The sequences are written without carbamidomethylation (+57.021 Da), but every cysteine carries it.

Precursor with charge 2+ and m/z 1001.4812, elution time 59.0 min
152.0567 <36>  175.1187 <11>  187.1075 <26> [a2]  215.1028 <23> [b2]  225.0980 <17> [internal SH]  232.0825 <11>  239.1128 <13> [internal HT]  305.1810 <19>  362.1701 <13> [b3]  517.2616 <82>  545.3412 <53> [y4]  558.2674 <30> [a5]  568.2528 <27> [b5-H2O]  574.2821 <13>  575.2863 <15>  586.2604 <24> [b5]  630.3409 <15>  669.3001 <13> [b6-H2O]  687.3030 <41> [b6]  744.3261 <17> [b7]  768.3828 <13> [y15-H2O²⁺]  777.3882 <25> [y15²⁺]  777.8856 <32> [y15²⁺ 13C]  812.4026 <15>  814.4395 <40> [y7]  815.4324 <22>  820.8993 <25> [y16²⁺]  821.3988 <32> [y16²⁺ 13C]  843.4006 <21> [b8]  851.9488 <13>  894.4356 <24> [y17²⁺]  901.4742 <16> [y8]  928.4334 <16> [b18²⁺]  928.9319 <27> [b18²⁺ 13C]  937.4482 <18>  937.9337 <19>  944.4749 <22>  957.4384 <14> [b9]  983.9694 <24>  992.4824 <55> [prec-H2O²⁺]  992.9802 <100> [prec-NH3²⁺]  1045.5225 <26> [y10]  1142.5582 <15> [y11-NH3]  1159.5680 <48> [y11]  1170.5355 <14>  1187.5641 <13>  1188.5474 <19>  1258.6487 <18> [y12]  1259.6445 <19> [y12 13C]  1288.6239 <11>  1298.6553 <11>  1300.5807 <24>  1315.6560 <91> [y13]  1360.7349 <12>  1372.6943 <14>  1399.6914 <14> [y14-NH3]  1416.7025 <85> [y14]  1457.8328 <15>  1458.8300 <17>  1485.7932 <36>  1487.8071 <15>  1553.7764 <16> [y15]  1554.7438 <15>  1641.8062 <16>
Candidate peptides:
1. DVFSHTGVNGSSPGDRIEK (prob. 0.99)
Mods: none
Formula: C84H132N26O31
Theoretical neutral mass: 2000.9552 Da
Source protein: PaxA, putative (SPO0227, Q5LX13)
Location: 48-66
Species: Ruegeria pomeroyi
Order not shown by the fragments: D1-V2, G10-S11, P13-D15, R16-E18

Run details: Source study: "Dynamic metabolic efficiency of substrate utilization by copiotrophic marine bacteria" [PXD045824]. The study's record names Alteromonas macleodii and Ruegeria pomeroyi DSS-3. Protein cleavage by trypsin. The instrument was Orbitrap Fusion.